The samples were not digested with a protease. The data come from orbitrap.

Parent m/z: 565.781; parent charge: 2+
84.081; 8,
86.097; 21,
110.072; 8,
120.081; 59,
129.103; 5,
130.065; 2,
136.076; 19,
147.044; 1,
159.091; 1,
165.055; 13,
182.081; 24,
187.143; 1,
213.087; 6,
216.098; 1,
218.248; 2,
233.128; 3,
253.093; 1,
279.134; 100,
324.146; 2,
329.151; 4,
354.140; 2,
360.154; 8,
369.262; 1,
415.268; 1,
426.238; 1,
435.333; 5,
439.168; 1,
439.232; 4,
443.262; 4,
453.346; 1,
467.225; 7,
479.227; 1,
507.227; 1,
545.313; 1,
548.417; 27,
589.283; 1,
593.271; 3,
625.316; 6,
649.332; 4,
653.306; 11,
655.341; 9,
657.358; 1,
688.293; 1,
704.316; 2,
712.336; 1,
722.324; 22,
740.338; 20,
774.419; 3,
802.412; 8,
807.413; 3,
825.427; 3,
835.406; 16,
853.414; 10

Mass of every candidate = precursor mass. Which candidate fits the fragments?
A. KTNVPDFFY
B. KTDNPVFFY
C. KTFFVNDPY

A.

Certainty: 99%
Interpreted peaks: {"y1": 182.081, "y2": 329.151, "y5": 688.293, "b4": 443.262, "b6": 655.341, "b7": 802.412, "b4-NH3": 426.238, "a4": 415.268, "a7": 774.419, "int. PDF": 360.154, "int. PDFF": 507.227, "K-NH3 immonium": 84.081, "F immonium": 120.081, "Y immonium": 136.076}